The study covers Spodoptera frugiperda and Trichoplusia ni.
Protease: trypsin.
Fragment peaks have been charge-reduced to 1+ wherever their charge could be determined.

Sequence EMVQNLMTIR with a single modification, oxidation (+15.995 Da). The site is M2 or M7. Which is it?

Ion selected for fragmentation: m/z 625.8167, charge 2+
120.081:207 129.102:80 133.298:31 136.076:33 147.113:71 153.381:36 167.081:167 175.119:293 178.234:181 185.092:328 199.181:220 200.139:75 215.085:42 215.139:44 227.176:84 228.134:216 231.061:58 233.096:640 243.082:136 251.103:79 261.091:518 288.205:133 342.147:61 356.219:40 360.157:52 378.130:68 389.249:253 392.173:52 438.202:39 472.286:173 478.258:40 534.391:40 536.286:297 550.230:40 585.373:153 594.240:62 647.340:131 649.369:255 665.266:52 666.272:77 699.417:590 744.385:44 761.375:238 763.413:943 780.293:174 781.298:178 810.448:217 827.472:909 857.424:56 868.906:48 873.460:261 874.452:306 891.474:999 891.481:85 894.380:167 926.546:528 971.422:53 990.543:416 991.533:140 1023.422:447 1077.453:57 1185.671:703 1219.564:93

With the modification on M7 there is a fit to b2 at 261.091, y6 at 763.413 and y7 at 891.474; with it on M2 there is not. Result: site M7, EMVQNLM[Oxidation]TIR.

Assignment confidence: 0.99
Explained peaks: 891.474 -> y7, 763.413 -> y6, 827.472 -> y7-CH4SO, 233.096 -> a2, 699.417 -> y6-CH4SO, 926.546 -> y8-CH4SO, 261.091 -> b2, 990.543 -> y8, 874.452 -> y7-NH3, 536.286 -> y4, 175.119 -> y1, 873.460 -> y7-H2O, 649.369 -> y5, 389.249 -> y3, 228.134 -> int. VQ, 472.286 -> y4-CH4SO, 585.373 -> y5-CH4SO, 243.082 -> b2-H2O, 288.205 -> y2, 200.139 -> int. VQ-CO, 342.147 -> b3-H2O, 360.157 -> b3, 215.139 -> int. TI